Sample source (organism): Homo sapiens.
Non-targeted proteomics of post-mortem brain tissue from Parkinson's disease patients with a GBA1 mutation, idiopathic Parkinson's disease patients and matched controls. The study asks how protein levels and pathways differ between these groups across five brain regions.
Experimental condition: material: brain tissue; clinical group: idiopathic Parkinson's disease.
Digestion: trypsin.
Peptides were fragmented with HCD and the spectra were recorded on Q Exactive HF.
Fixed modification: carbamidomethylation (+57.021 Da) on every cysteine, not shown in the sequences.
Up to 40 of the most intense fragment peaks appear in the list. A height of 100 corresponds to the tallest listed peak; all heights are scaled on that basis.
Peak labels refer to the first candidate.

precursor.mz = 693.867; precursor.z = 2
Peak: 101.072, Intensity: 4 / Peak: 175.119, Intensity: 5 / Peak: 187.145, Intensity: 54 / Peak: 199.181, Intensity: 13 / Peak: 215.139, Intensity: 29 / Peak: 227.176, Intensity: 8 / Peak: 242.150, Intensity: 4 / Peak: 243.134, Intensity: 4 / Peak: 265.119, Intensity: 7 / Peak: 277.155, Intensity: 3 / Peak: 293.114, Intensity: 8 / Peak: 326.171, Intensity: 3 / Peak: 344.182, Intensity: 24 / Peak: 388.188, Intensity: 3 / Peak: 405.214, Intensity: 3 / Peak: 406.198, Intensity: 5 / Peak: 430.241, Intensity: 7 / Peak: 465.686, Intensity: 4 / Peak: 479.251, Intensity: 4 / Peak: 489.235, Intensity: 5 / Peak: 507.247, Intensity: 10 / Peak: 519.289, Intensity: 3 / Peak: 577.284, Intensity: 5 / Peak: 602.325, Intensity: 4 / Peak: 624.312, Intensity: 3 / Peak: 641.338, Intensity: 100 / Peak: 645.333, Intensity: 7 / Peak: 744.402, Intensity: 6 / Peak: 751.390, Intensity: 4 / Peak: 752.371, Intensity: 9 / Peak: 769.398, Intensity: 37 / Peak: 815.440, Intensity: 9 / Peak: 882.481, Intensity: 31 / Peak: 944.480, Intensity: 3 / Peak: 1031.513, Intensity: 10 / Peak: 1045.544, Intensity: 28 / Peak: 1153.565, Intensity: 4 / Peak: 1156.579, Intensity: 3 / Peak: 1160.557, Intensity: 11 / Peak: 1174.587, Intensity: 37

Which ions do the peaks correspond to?
a2 = 199.181 | y10 = 1160.557 | y9 = 1031.513 | y7 = 815.440 | b2 = 227.176 | y5 = 645.333 | y6 = 744.402 | y1 = 175.119 | y8 = 944.480

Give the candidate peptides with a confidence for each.
LLESEAVNENLR
Probability: 0.99
Probable co-eluting peptide: TIEYLQPNPASR, 2+, precursor 694.86. Ions: b2 = 215.139 | b3 = 344.182 | y4 = 430.241 | b4 = 507.247 | y6 = 641.338 | y7 = 769.398 | y8 = 882.481 | y9 = 1045.544 | y10 = 1174.587